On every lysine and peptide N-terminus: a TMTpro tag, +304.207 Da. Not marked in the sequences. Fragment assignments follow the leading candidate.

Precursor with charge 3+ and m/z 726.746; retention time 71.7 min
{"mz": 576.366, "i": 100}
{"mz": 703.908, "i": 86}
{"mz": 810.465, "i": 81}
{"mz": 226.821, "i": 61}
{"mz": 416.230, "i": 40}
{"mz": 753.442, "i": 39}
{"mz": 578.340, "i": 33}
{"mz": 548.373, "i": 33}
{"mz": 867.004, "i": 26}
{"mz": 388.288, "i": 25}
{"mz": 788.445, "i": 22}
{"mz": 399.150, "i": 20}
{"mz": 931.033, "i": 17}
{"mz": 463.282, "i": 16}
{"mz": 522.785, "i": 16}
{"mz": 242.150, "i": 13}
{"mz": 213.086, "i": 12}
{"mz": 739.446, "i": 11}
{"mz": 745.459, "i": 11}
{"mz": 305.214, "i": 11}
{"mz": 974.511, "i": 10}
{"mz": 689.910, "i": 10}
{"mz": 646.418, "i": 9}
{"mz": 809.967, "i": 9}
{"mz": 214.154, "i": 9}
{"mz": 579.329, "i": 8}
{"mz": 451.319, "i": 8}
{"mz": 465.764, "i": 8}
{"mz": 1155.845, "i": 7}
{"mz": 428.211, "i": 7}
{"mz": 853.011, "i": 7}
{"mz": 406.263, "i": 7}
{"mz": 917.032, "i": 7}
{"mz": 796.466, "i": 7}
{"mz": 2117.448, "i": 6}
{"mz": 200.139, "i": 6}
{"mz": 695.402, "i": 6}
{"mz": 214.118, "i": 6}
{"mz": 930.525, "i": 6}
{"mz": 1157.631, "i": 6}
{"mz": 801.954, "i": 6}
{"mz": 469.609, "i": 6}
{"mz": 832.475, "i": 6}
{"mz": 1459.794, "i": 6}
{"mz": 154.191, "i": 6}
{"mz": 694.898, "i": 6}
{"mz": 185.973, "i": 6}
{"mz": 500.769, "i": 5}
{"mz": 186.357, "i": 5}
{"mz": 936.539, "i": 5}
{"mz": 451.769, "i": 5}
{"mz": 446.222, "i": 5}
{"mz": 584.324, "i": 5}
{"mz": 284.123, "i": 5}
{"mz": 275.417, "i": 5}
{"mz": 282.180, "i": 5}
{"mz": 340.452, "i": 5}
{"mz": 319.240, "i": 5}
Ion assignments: 213.086 -> int PD, 214.118 -> int VN, 214.154 -> int IQ-CO, 242.150 -> int IQ, 284.123 -> int PDA, 305.214 -> tag ion, 399.150 -> int PDAD, 406.263 -> b1, 428.211 -> y4-H2O, 446.222 -> y4, 463.282 -> b2, 548.373 -> a3, 576.366 -> b3, 646.418 -> int KVN, 694.898 -> b8-H2O²⁺, 695.402 -> b8-H2O²⁺+i, 703.908 -> b8²⁺, 753.442 -> b9²⁺, 788.445 -> b5, 801.954 -> b10-NH3²⁺, 810.465 -> b10²⁺, 867.004 -> b11²⁺, 931.033 -> b12²⁺, 974.511 -> b7
Best match: TGIPDADKVNIQIAD
Est. probability: 99%
Modified residues: only the fixed ones
Monoisotopic mass: 2177.2189 Da
Share of listed intensity explained: 60%
Bond coverage: 10 of 14
Observed mass: 2177.216 Da
Peptide ends: one end was not made by the enzyme
Residues whose order the peaks leave open: P4-D5, A6-D7, I13-D15

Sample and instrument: Digestion protease: trypsin. Measurements were performed with Orbitrap Fusion Lumos as the instrument.